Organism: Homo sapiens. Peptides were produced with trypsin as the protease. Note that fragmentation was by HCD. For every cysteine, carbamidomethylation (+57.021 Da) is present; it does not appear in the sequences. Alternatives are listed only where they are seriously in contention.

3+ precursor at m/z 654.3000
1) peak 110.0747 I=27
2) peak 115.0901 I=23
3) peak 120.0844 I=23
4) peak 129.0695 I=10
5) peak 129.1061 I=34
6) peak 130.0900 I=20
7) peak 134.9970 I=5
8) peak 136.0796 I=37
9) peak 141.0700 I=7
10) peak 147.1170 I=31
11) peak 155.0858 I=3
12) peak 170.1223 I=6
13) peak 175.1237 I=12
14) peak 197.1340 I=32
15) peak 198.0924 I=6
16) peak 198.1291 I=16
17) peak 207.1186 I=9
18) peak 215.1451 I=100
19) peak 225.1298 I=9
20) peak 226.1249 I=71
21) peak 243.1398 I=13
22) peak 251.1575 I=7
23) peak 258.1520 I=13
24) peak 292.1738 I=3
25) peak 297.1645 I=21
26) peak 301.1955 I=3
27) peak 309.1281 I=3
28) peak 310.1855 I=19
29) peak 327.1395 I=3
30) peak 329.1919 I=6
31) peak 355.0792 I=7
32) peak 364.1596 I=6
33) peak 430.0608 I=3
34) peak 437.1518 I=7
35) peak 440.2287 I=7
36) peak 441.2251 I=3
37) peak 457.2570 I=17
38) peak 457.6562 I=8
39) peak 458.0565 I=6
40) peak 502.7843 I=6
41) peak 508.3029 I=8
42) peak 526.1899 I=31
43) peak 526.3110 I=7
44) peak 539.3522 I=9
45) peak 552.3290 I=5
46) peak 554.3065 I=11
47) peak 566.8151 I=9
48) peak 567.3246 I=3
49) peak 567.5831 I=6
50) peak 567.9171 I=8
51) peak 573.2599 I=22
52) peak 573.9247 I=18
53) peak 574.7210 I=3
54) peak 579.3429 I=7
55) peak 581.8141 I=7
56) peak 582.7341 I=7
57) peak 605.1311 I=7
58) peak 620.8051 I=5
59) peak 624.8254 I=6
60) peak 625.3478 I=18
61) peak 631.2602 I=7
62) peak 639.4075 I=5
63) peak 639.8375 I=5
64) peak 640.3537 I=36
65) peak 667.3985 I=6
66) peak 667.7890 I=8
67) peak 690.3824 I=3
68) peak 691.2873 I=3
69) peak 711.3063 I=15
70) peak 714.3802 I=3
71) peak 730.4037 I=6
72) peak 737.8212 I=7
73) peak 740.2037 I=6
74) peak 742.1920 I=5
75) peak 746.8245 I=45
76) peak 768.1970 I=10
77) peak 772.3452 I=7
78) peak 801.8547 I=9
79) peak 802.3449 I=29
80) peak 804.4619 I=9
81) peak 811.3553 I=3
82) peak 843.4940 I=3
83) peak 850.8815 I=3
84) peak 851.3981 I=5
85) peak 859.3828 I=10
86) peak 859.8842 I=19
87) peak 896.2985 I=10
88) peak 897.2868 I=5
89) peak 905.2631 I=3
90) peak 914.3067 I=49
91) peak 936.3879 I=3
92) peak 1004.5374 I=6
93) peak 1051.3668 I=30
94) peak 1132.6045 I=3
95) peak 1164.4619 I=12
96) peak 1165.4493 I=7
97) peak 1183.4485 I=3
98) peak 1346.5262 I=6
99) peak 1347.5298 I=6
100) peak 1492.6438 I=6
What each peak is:
811.3553	y13 2+
859.8842	y14 2+ +P
802.3449	y13-H2O 2+
850.8815	y14-H2O 2+
Sequence: ELPQ[Deamidated]ASGLLHHCCFYK (confidence 0.55) / ELPQASGLLHHCCFYK via the M+1 peak (confidence 0.05) / anything else (confidence 0.40)
Measured neutral mass: 1959.878 Da